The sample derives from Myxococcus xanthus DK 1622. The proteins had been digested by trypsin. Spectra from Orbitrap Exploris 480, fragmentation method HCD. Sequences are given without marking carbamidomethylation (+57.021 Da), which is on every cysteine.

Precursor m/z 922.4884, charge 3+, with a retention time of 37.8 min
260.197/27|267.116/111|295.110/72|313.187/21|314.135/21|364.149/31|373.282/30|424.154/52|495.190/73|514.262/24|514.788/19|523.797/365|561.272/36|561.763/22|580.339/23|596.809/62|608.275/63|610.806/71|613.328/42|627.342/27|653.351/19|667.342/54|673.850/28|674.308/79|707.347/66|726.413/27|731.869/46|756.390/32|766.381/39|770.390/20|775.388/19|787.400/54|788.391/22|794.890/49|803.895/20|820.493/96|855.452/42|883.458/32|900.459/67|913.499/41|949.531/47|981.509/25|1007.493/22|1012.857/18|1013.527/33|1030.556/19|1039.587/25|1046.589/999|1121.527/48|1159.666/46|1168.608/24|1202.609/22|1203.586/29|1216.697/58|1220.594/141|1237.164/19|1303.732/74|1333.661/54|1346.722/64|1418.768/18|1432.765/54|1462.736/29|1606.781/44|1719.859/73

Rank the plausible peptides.
MYEAIVKGDNVLESGLPESFNVLLK [firm, 99%]

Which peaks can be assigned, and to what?
  260.197 y2
  267.116 a2
  295.110 b2
  314.135 PES internal
  364.149 YEA internal
  373.282 y3
  424.154 b3
  495.190 b4
  514.788 y9-H2O²⁺
  523.797 y9²⁺
  561.272 b10²⁺
  580.339 y10²⁺
  608.275 b5
  610.806 b11²⁺
  667.342 b12²⁺
  707.347 b6
  731.869 b13²⁺
  766.381 b14-H2O²⁺
  775.388 b14²⁺
  794.890 b15-H2O²⁺
  803.895 b15²⁺
  820.493 y7
  900.459 b17-NH3²⁺
  949.531 y8
  1007.493 b9
  1046.589 y9
  1121.527 b10
  1159.666 y10
  1202.609 b11-H2O
  1203.586 b11-NH3
  1216.697 y11
  1220.594 b11
  1303.732 y12
  1333.661 b12
  1432.765 y13
  1462.736 b13
  1606.781 b15
  1719.859 b16

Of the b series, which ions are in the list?
b2, b3, b4, b5, b6, b9, b10, b11, b12, b13, b14, b15 and b16.

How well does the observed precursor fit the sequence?
That is an error of +2.8 ppm, since the calculated m/z is 922.4858.

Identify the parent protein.
DNA-directed RNA polymerase subunit beta (rpoB, Q1D7U3), residues 1342 to 1366.

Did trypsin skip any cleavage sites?
1 missed: after K7.